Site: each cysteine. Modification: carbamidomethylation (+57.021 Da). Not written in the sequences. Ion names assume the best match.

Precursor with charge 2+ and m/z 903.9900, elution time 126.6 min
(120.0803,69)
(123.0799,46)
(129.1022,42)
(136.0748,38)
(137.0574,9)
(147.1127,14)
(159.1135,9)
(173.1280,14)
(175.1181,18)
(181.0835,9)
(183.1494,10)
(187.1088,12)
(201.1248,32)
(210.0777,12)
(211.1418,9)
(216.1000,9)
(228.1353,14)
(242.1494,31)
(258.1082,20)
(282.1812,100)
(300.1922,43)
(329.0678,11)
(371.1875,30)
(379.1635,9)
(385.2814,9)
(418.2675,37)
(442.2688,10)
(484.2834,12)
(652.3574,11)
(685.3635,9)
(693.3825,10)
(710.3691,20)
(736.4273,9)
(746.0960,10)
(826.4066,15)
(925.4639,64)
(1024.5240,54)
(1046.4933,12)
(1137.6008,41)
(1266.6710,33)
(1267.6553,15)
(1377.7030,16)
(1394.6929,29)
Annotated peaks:
y1 +K 147.1127
y4 +ASL 418.2675
y6 +YE 710.3691
y8 +TN 925.4639
y9 +V 1024.5240
y10 +L 1137.6008
y11 +E 1266.6710
y12 +Q 1394.6929
b2 +VS 187.1088
b3 +I 300.1922
y1-H2O 129.1022
y12-NH3 1377.7030
b3-H2O 282.1812
b6-H2O 652.3574
a2 159.1135
int SI-CO 173.1280
int SI 201.1248
int TN 216.1000
int IQ 242.1494
int QE 258.1082
int TNY 379.1635
int SIIQ 442.2688
Imm-Y 136.0748
Suggested sequence: VSIIQELVTNYEASLK
Confidence in the match: very high, 99%
Modified residues: none | Elemental formula: C81H135N19O27 | Precursor error: -6.7 ppm | Share of listed intensity explained: 67% | Bond coverage: 10 of 15 | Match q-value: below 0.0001 | Order not fixed by the main ion series: V1-S2, T9-N10, Y11-E12, A13-L15

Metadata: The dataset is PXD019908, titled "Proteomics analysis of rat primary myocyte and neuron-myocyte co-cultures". Source organism: Rattus norvegicus. Enzymatic digestion was performed using trypsin. Spectrometer: Q Exactive.